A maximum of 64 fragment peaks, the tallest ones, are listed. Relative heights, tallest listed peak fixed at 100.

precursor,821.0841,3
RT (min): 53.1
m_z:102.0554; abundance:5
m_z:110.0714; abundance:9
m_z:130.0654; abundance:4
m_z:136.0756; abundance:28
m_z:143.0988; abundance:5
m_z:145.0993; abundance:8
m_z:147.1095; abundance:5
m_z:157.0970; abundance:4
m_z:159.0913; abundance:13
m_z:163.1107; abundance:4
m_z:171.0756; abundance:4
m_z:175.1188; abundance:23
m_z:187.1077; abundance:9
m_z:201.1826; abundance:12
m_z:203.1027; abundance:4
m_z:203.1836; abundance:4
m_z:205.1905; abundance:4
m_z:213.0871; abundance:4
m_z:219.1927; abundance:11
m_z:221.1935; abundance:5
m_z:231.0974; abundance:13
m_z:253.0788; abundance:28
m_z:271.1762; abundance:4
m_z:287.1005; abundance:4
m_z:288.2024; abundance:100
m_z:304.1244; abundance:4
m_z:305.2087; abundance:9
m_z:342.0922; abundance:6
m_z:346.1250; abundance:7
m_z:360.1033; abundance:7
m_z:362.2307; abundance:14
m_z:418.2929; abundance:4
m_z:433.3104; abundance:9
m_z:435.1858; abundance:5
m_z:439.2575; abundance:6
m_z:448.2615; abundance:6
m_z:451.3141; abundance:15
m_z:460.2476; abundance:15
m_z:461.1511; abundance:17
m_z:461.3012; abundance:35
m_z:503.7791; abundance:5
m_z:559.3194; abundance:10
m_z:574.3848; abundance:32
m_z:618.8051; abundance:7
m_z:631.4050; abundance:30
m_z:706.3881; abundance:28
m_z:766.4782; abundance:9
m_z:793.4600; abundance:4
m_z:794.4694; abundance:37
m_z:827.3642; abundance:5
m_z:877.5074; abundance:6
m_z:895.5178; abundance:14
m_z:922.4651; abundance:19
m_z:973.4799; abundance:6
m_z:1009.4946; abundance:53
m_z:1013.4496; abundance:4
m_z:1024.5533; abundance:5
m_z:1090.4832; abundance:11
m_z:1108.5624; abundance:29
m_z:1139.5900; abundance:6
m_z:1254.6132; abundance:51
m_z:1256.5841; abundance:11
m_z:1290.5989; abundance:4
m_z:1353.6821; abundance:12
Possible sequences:
1) [iTRAQ8plex]-GVLGYTEDDVVSTDFVGDIR | 0.99
Modifications: an iTRAQ 8-plex tag on the N-terminus | Precursor mass error: -0.9 ppm | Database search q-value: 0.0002 | Observed mass: 2460.230 Da
Identified fragments: 102.06 [imm E] | 136.08 [imm Y] | 157.10 [int. VG] | 175.12 [y1] | 187.11 [int. VS] | 203.10 [int. TE-CO] | 213.09 [int. TE-H2O] | 231.10 [int. TE] | 271.18 [y2-NH3] | 288.20 [y2] | 342.09 [int. EDD-H2O] | 346.13 [int. TED] | 360.10 [int. EDD] | 362.23 [b1] | 433.31 [a2] | 460.25 [y4] | 461.15 [int. TEDD] | 461.30 [b2] | 559.32 [y5] | 574.38 [b3] | 631.41 [b4] | 706.39 [y6] | 766.48 [a5] | 794.47 [b5] | 877.51 [b6-H2O] | 895.52 [b6] | 922.47 [y8] | 1009.49 [y9] | 1024.55 [b7] | 1108.56 [y10] | 1139.59 [b8] | 1254.61 [b9] | 1353.68 [b10]

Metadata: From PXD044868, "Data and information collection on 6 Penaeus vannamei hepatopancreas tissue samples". Sample: Penaeus vannamei. Experimental condition: material: hepatopancreas; treatment: white spot syndrome virus infection; time: 12 h post infection. The protein sample was treated with trypsin for digestion. For these measurements the instrument was Q Exactive HF.